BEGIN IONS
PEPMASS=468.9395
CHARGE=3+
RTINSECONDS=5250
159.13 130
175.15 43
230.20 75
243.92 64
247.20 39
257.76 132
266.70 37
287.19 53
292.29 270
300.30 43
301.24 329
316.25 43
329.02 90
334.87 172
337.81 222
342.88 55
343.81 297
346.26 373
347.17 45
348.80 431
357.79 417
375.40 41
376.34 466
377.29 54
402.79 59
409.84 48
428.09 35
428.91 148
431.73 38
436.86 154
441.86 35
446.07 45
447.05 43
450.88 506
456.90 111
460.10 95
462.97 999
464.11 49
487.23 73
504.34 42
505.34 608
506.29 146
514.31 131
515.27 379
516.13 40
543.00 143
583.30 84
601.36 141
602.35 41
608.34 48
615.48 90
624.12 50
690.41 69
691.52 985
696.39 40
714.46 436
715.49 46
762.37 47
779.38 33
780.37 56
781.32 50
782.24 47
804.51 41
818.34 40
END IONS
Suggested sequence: (tmt)-FHSLWEK(tmt) (0.99)
Mods: a TMT 6/10/11-plex tag on the N-terminus and a TMT 6/10/11-plex tag on K7
Molecular formula: C62[13C]8H103N13[15N]2O15
Precursor error: -0.0 ppm
Matched intensity: 71%
Cleavages seen: 6 of 6
From protein: Mannosyltransferase (PAPYR_3607, A0ABQ8UPK8)
Location: 483-489
Taxon: Paratrimastix pyriformis
Observed mass: 1403.797 Da
Residues whose order the peaks leave open: none
Marked peaks: y1 (376.34), y2 (505.34), y3 (691.52), y3^2 (346.26), y4 (804.51), y4^2 (402.79), y6^3 (343.81), b2 (514.31), b2^2 (257.76), b3 (601.36), b3^2 (301.24), b4 (714.46), b4^2 (357.79), b5^2 (450.88), b3-18 (583.30), b4-18 (696.39), b4-18^2 (348.80), b6^2 or y6^2 (515.27), precursor-18^3 (462.97), Imm-W (159.13), y2 13C (506.29), b3 13C (602.35), b4 13C (715.49)

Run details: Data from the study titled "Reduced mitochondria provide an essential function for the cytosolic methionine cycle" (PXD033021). The sample analysed here came from Paratrimastix pyriformis. Recorded for this sample: material: cells; tmt channels: differential centrifugation subcellular fractions (LOPIT). The proteins had been digested by trypsin. MS instrument: Orbitrap Fusion | fragmentation: CID. MS2 resolution: low (0.5 m/z tolerance).